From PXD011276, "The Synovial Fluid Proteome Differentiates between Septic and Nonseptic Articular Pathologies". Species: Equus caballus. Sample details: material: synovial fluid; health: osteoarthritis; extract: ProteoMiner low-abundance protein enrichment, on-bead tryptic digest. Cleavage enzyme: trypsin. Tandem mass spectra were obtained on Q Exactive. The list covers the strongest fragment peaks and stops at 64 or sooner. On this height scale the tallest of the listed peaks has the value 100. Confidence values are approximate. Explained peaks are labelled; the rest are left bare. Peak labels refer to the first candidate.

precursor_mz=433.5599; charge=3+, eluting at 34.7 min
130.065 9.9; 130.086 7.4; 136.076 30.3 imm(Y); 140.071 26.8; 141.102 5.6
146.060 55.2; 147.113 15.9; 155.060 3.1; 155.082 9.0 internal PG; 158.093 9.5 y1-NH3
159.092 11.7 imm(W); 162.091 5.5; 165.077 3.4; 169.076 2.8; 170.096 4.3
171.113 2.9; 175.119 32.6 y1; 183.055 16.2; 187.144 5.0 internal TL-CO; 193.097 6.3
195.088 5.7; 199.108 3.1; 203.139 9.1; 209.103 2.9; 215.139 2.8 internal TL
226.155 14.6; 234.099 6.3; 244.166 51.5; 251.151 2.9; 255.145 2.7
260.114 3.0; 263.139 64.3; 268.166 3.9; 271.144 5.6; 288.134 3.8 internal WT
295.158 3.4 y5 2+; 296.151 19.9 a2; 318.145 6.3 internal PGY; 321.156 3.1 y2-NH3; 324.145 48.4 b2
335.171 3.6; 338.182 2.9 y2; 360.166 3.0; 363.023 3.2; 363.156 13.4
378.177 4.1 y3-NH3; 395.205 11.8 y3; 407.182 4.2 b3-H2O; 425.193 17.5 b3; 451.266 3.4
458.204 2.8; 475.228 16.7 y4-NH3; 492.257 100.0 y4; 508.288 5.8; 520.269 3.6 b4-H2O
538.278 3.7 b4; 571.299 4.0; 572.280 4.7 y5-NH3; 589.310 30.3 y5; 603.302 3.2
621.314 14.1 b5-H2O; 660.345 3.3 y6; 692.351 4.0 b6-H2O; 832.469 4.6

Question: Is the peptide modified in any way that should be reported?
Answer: Nope.

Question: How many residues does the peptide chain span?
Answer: A total of 11 residues.

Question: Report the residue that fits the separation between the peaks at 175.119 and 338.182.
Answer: The two peaks differ by 163.063; this matches tyrosine (Y), residue mass 163.063.

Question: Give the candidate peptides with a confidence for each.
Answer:
  HWTLTAPPGYR [firm, 99%]

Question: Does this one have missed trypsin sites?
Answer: None were missed.

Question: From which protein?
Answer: Complement C1s subcomponent (MASP2, F6YAM5), residues 46 to 56.